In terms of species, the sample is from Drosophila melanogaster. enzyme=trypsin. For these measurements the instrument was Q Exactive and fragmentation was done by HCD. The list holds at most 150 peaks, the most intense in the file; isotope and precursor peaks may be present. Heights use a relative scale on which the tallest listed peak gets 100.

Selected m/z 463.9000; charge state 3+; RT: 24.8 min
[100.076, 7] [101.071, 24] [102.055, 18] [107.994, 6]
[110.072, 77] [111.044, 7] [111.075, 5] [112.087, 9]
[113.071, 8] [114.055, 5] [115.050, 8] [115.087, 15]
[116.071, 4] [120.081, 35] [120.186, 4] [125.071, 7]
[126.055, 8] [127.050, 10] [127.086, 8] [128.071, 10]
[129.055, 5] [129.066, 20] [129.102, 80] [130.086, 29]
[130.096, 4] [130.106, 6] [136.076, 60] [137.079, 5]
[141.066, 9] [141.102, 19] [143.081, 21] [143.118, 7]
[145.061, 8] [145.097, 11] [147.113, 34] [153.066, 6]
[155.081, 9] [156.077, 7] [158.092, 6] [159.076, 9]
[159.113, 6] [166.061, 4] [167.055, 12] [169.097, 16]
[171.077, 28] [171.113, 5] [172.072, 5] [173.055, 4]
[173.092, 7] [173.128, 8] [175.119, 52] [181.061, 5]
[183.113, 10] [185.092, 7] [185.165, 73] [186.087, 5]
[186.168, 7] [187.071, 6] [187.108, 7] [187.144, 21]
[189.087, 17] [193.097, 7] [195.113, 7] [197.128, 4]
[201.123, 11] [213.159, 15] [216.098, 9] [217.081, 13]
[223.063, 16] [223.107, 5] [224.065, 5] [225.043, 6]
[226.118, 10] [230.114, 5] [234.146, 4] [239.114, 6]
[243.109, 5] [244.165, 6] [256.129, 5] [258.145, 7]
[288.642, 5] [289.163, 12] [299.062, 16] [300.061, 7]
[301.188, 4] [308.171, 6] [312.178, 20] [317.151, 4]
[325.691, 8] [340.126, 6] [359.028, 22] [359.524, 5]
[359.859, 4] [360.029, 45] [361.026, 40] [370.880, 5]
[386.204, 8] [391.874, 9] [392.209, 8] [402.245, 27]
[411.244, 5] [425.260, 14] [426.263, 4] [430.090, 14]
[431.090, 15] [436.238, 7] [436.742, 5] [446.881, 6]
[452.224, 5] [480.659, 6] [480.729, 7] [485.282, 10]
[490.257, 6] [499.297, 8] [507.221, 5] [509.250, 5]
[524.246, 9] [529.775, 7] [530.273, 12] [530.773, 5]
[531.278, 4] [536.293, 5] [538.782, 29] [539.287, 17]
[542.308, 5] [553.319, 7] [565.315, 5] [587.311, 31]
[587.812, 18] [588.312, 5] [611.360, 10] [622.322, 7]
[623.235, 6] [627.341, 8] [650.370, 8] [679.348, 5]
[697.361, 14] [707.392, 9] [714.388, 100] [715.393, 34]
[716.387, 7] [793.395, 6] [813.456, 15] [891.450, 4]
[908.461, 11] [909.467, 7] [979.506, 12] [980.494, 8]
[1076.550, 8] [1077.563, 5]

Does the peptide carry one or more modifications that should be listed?
None to report.

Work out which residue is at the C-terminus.
That is arginine (R).

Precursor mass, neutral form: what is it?
Subtract 1.00728 from the m/z and multiply the result by 3: 1388.678 Da.

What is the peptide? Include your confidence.
TDPPASNGPQLHR - very strong

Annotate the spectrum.
101.07 Imm-Q | 110.07 Imm-H | 111.08 Imm-H isotope | 112.09 Imm-R-NH3 | 158.09 y1-NH3 | 175.12 y1 | 189.09 a2 | 217.08 b2 | 256.13 int PAS | 312.18 y2 | 325.69 y5++ | 359.52 y10+++ | 359.86 y10+++ isotope | 391.87 y11+++ | 392.21 y11+++ isotope | 425.26 y3 | 426.26 y3 isotope | 490.26 y9++ | 524.25 int PPASNG | 529.78 y10-H2O++ | 530.27 y10-NH3++ | 530.77 y10-NH3++ isotope | 531.28 y10-NH3++ 2nd isotope | 536.29 y4-NH3 | 538.78 y10++ | 539.29 y10++ isotope | 553.32 y4 | 587.31 y11++ | 587.81 y11++ isotope | 588.31 y11++ 2nd isotope | 650.37 y5 | 707.39 y6 | 891.45 y8-NH3 | 908.46 y8 | 909.47 y8 isotope | 979.51 y9 | 1076.55 y10